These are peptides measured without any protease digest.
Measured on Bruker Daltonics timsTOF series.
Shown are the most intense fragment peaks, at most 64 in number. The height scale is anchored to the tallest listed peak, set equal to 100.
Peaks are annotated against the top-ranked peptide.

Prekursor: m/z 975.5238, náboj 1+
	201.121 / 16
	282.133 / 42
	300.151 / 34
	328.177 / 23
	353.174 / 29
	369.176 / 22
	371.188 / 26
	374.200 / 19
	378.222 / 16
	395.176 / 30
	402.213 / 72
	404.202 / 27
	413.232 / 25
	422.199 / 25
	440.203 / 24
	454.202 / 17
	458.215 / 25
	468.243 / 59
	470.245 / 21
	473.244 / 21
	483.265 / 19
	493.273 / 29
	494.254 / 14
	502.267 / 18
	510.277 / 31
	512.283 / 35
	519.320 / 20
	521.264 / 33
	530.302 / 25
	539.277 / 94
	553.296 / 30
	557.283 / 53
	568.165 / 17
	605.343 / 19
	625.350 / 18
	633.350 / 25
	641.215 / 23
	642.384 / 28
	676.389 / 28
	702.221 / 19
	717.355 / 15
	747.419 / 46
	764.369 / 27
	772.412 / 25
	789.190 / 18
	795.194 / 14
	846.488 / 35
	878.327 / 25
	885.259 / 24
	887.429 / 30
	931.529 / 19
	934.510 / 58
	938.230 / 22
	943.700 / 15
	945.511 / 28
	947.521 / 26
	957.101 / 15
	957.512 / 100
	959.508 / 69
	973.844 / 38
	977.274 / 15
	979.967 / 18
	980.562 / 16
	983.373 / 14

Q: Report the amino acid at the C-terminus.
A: Arginine (R).

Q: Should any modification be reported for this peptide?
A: No reportable modification.

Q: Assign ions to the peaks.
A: y5 = 605.343; y6 +A = 676.389; y7 +A = 747.419; y8 +V = 846.488; b3 +EVA = 300.151; b4 +A = 371.188; b5 +S = 458.215; b6 +V = 557.283; b4-H2O = 353.174; b5-H2O = 440.203; b6-H2O = 539.277; a2 = 201.121; precursor-H2O = 957.512

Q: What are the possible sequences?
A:
1. EVAASVIMR (0.99)